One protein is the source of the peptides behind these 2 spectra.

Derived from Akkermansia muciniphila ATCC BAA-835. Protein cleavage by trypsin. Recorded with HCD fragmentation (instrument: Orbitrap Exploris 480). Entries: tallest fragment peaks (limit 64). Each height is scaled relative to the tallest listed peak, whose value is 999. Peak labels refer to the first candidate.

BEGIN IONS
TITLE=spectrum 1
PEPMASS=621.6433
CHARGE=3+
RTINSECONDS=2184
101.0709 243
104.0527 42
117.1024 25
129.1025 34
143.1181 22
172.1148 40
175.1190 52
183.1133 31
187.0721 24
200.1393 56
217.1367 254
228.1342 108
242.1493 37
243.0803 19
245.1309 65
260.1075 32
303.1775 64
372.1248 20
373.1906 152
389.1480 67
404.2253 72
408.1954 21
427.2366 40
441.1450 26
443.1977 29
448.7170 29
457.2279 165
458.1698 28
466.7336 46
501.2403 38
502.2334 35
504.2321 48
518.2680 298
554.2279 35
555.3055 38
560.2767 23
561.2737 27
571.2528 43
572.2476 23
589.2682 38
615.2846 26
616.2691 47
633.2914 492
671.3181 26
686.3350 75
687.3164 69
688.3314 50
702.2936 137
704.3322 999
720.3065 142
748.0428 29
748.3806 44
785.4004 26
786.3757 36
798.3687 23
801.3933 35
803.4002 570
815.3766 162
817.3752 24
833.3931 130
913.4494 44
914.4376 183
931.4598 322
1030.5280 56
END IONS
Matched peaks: 704.3322 [y7]; 803.4002 [y8]; 633.2914 [y6]; 931.4598 [y9]; 518.2680 [y5]; 217.1367 [a2]; 101.0709 [Imm-Q]; 457.2279 [y9-H2O 2+]; 815.3766 [b7-H2O]; 373.1906 [b3]; 720.3065 [b6]; 702.2936 [b6-H2O]; 833.3931 [b7]; 228.1342 [internal-VQ]; 404.2253 [y4]; 389.1480 [internal-QME]; 245.1309 [b2]; 303.1775 [y3]; 200.1393 [internal-VQ-CO]; 1030.5280 [y10]; 175.1190 [y1]; 504.2321 [b4]; 616.2691 [y6-NH3]; 913.4494 [y9-H2O]; 104.0527 [Imm-M]; 501.2403 [y5-NH3]; 242.1493 [internal-IQ]; 786.3757 [y8-NH3]; 502.2334 [internal-IQME]; 260.1075 [internal-QM]; 615.2846 [y6-H2O]; 187.0721 [internal-AD]
Sequences that fit: {"MIQMESLVQVADNTGAR": "very strong"}

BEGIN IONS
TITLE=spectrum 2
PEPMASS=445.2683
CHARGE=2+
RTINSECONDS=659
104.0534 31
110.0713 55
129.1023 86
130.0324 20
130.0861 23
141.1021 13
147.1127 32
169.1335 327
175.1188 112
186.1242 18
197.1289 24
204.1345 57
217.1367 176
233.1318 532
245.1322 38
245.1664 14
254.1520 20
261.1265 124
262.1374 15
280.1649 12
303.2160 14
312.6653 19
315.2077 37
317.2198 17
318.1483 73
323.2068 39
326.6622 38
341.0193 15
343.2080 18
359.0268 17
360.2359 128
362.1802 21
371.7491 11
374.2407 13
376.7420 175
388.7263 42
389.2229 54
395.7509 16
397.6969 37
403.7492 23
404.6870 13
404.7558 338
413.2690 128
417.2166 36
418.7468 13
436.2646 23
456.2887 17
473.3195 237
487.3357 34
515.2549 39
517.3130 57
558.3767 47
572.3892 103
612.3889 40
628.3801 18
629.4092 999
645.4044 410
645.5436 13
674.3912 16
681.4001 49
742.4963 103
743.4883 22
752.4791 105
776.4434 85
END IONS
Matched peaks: 629.4092 [y6]; 233.1318 [a2]; 473.3195 [y4]; 413.2690 [precursor-CH4SO 2+]; 360.2359 [y3]; 261.1265 [b2]; 175.1188 [y1]; 742.4963 [y7]; 572.3892 [y5]; 318.1483 [b3]; 389.2229 [a4]; 612.3889 [y6-NH3]; 315.2077 [y6 2+]; 417.2166 [b4]; 104.0534 [Imm-M]; 197.1289 [b2-CH4SO]; 436.2646 [precursor-H2O 2+]; 254.1520 [b3-CH4SO]; 343.2080 [y3-NH3]; 186.1242 [internal-GK]; 456.2887 [y4-NH3]; 303.2160 [y2]; 371.7491 [y7 2+]
Sequences that fit: {"M[+15.9949]IGVIGKR": "very strong"}

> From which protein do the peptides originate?
Large ribosomal subunit protein uL14 (rplN, B2UMS9).

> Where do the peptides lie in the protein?
MIQMESLVQVADNTGAR (1-17), MIGVIGKR (21-28).

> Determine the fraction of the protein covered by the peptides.
Covered residues: 25/121 (21%).